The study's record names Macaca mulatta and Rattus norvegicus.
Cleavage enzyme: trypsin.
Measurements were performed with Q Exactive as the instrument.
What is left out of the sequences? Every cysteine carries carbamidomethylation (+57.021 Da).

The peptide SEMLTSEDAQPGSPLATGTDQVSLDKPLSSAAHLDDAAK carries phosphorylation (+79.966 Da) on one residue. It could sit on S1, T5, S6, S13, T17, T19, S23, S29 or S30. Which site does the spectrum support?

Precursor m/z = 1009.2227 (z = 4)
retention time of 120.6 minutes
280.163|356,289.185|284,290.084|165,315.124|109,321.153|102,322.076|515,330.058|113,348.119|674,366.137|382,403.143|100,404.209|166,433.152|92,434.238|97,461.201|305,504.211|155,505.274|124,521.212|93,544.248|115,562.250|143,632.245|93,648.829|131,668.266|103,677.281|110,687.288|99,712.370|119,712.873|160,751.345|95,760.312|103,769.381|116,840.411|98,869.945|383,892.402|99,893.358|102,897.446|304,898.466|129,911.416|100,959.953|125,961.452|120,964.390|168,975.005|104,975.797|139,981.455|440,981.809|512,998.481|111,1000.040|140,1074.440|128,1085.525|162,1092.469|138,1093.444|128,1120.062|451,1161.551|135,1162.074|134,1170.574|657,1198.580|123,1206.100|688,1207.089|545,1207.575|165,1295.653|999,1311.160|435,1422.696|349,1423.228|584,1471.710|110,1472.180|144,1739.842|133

The fragment evidence, y23++ at 1170.574, y24++ at 1206.100 and y26++ at 1311.160, agrees with S13 but not with T17. Putting the modification on S13 matches y22++ at 1120.062, y23++ at 1170.574 and y24++ at 1206.100; putting it on T19 does not. The fragment evidence, b9+ at 964.390, b10+ at 1092.469 and y29++ at 1471.710, agrees with S13 but not with S6. The modification is placed on S13, which gives SEMLTSEDAQPGS(+79.97)PLATGTDQVSLDKPLSSAAHLDDAAK.

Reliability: secure
Ion assignments:
289.19 → y3+ +AAK
404.21 → y4+ +D
769.38 → y7+ +HLD
840.41 → y8+ +A
998.48 → y10+ +SA
1085.53 → y11+ +S
1198.58 → y12+ +L
1295.65 → y13+ +P
712.37 → y14++ +K
869.95 → y17++ +SLD
1120.06 → y22++
1170.57 → y23++ +T
1206.10 → y24++ +A
1311.16 → y26++ +PL
1471.71 → y29++ +PGS(+79.97)
348.12 → b3+ +SEM
461.20 → b4+ +L
562.25 → b5+ +T
893.36 → b8+ +SED
964.39 → b9+ +A
1092.47 → b10+ +Q
981.46 → y10-NH3+
975.01 → y19-NH3++
1161.55 → y23-H2O++
1162.07 → y23-NH3++
1422.70 → y29-H3PO4++
544.25 → b5-H2O+
760.31 → b7-H2O+
1074.44 → b10-H2O+
322.08 → int(PGS(+79.97))
403.14 → int(SEDA)
433.15 → int(TSED)
712.87 → y14++ isotope